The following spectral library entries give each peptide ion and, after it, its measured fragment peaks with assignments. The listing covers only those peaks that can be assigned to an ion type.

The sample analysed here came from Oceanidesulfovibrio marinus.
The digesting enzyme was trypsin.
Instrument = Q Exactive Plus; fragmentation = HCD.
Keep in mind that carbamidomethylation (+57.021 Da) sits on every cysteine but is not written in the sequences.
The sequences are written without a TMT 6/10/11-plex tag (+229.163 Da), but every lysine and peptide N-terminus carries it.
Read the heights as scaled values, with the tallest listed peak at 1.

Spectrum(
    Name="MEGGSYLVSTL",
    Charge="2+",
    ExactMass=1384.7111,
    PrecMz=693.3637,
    masses=[1153.577, 1135.564, 1066.543, 967.474, 939.477, 854.391, 836.381, 826.396, 691.328, 673.317, 490.252, 361.210, 320.181, 302.170, 233.149, 230.170, 215.139, 189.087, 171.076, 161.092, 136.076, 132.102],
    heights=[0.052, 0.065, 0.213, 0.738, 0.069, 1.000, 0.086, 0.102, 0.364, 0.176, 0.062, 0.049, 0.082, 0.120, 0.342, 0.229, 0.160, 0.408, 0.092, 0.174, 0.737, 0.101],
    annotation=["b9", "b9-H2O", "b8", "b7", "a7", "b6", "b6-H2O", "a6", "b5", "b5-H2O", "b2", "b1", "y3", "y3-H2O", "y2", "tag ion", "y2-H2O", "internal-ST", "internal-ST-H2O", "internal-ST-CO", "imm(Y)", "y1"]
)
Confidence: almost certain, 99%

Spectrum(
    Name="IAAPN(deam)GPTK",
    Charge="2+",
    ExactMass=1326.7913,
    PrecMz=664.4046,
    masses=[985.552, 843.476, 825.467, 746.422, 697.407, 631.397, 574.376, 485.328, 457.332, 422.240, 414.291, 376.275, 343.254, 315.259, 230.170],
    heights=[0.099, 0.315, 0.042, 0.064, 0.520, 1.000, 0.074, 0.565, 0.064, 0.086, 0.353, 0.108, 0.299, 0.158, 0.470],
    annotation=["y8", "y6", "y6-H2O", "y5", "b5", "y4", "y3", "b3", "a3", "y6++", "b2", "y1", "b1", "a1", "tag ion"]
)
Confidence: almost certain, 99%

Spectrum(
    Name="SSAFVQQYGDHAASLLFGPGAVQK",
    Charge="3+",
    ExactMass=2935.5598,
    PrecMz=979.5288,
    masses=[1345.804, 1312.638, 1145.689, 1032.604, 1026.523, 953.490, 952.989, 896.447, 887.443, 885.535, 849.466, 839.904, 830.899, 828.514, 796.388, 760.870, 725.351, 721.409, 603.403, 504.334, 414.760, 376.275, 230.170, 110.072],
    heights=[0.172, 0.229, 0.373, 0.686, 0.183, 0.621, 0.393, 0.340, 0.656, 1.000, 0.166, 0.559, 0.512, 0.698, 0.586, 0.560, 0.562, 0.171, 0.240, 0.352, 0.143, 0.777, 0.496, 0.316],
    annotation=["y11", "b10", "y9", "y8", "b17++", "b16++ 13C", "b16++", "b15++", "b15-H2O++", "y7", "b6", "b14++", "b14-H2O++", "y6", "b13++", "b12++", "b11++", "b5", "y3", "y2", "y6++", "y1", "tag ion", "imm(H)"]
)
Confidence: almost certain, 99%

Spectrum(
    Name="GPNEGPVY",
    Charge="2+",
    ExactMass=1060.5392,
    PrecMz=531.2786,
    masses=[684.352, 627.330, 498.287, 230.170, 182.081, 136.076],
    heights=[1.000, 0.116, 0.110, 0.661, 0.192, 0.201],
    annotation=["b5", "b4", "b3", "tag ion", "y1", "imm(Y)"]
)
Confidence: almost certain, 98%

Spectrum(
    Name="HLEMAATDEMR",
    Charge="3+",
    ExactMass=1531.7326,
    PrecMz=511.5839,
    masses=[924.391, 793.349, 740.395, 722.313, 651.276, 609.355, 550.228, 480.313, 435.201, 406.220, 370.701, 367.228, 306.159, 305.181, 230.170, 175.119, 158.092, 110.071, 104.053, 102.055],
    heights=[0.176, 0.332, 0.143, 0.443, 0.370, 0.707, 0.193, 0.249, 0.304, 0.146, 0.537, 0.685, 0.322, 1.000, 0.409, 0.711, 0.172, 0.214, 0.333, 0.176],
    annotation=["y8", "y7", "b4", "y6", "y5", "b3", "y4", "b2", "y3", "b5++", "b4++", "b1", "y2", "b3++", "tag ion", "y1", "y1-NH3", "imm(H)", "imm(M)", "imm(E)"]
)
Confidence: almost certain, 99%

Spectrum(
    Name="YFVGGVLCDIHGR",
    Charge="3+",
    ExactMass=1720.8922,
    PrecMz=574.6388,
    masses=[870.425, 852.482, 824.486, 757.340, 753.412, 696.392, 639.369, 597.310, 540.301, 482.283, 435.716, 393.233, 379.174, 369.198, 232.140, 230.170, 175.119, 133.043, 120.081, 110.071],
    heights=[0.331, 0.520, 0.170, 0.712, 1.000, 0.135, 0.137, 0.380, 0.325, 0.335, 0.148, 0.114, 0.254, 0.334, 0.270, 0.303, 0.146, 0.135, 0.323, 0.157],
    annotation=["y7", "b6", "a6", "y6", "b5", "b4", "b3", "y5", "b2", "y4", "y7++", "b1", "y6++", "y3", "y2", "tag ion", "y1", "imm(C(cam))", "imm(F)", "imm(H)"]
)
Confidence: almost certain, 99%